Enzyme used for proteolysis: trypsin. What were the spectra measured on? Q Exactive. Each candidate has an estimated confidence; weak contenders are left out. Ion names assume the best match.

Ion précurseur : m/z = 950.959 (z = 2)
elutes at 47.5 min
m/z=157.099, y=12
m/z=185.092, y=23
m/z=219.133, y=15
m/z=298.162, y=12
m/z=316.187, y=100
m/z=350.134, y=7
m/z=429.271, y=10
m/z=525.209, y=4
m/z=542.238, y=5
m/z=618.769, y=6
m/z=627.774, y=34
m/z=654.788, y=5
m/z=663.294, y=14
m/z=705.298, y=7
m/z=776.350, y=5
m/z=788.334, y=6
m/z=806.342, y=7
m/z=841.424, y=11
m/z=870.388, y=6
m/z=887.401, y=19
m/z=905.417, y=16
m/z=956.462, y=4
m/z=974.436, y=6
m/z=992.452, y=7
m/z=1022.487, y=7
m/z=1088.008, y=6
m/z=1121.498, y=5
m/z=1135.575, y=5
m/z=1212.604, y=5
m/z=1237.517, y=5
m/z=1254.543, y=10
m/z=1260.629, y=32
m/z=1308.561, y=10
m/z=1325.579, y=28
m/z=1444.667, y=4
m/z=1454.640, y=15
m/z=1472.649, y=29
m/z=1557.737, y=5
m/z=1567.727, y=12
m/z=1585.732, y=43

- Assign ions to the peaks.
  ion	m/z
y2 +SL	219.133
y3 +P	316.187
y4 +L	429.271
b4	542.238
b5 +Y	705.298
b6 +T	806.342
b7 +V	905.417
b8 +S	992.452
b10 +FD	1254.543
b10^2+	627.774
b11 +A	1325.579
b11^2+	663.294
b12 +F	1472.649
b13 +L	1585.732
b4-NH3	525.209
b6-H2O	788.334
b7-H2O	887.401
b8-H2O	974.436
b9-H2O	1121.498
b10-NH3	1237.517
b10-H2O^2+	618.769
b11-NH3	1308.561
b12-H2O	1454.640
b13-H2O	1567.727
a13	1557.737
internal PS-CO	157.099
internal PS	185.092
internal SFD	350.134

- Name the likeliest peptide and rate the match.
  - QFHEYTVSFDAFLPSL (99%)

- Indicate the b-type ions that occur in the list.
  b4, b5, b6, b7, b8, b10, b11, b12 and b13.

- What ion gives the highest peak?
  The ion y3 accounts for m/z 316.187: the last 3 residues (PSL), charge 1+.